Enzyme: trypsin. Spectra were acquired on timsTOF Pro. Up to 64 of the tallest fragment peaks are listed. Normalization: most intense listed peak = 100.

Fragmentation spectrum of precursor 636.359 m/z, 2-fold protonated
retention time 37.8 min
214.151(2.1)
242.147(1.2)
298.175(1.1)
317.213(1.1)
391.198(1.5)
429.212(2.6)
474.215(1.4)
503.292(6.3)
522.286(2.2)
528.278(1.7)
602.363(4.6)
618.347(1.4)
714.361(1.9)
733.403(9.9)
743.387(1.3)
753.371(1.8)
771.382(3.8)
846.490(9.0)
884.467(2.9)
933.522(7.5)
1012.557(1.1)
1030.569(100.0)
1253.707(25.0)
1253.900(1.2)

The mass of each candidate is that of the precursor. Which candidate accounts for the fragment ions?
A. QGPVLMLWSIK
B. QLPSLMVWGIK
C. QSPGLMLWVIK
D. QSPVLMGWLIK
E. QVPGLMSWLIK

B.

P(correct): 0.99
Fragment assignments:
* 317.213 = y3
* 503.292 = y4
* 602.363 = y5
* 733.403 = y6
* 846.490 = y7
* 933.522 = y8
* 1030.569 = y9
* 242.147 = b2
* 1012.557 = y9-H2O
* 522.286 = b5-NH3
* 214.151 = a2
* 298.175 = internal LPS
* 429.212 = internal PSLM
* 474.215 = internal MVWG
* 528.278 = internal PSLMV
* 714.361 = internal PSLMVW